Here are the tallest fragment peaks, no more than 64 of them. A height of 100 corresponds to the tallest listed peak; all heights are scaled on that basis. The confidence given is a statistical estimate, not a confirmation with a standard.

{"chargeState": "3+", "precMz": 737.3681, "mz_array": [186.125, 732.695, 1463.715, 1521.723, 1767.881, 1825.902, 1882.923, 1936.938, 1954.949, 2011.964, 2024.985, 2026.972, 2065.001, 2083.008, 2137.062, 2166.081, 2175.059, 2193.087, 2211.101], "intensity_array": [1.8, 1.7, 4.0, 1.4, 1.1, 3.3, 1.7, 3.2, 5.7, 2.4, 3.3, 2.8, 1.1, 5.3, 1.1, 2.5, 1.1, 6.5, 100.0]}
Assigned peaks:
ion	m/z
y20	1767.881
y23	2024.985
y22-NH3	1936.938
Best match: K(+57.02)AEGGGGGGRPGAPAAGDGKTEQK
Estimated probability: 0.15
Lower-ranked matches: (+57.02)-KAEGGGGGGRPGAPAAGDGKTEQK (prob. 0.15); something unlisted (prob. 0.70)
Too few site-determining ions to place the modification firmly.

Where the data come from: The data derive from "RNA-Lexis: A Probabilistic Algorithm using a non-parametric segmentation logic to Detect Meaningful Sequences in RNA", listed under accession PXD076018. The sample derives from Homo sapiens. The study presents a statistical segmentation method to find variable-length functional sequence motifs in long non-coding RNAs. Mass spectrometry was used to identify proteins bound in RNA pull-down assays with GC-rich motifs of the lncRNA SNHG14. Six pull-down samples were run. Peptides were generated by digestion with trypsin. The mass spectrometer used for acquisition was Orbitrap Exploris 480. Fragment peaks have been charge-reduced to 1+ wherever their charge could be determined.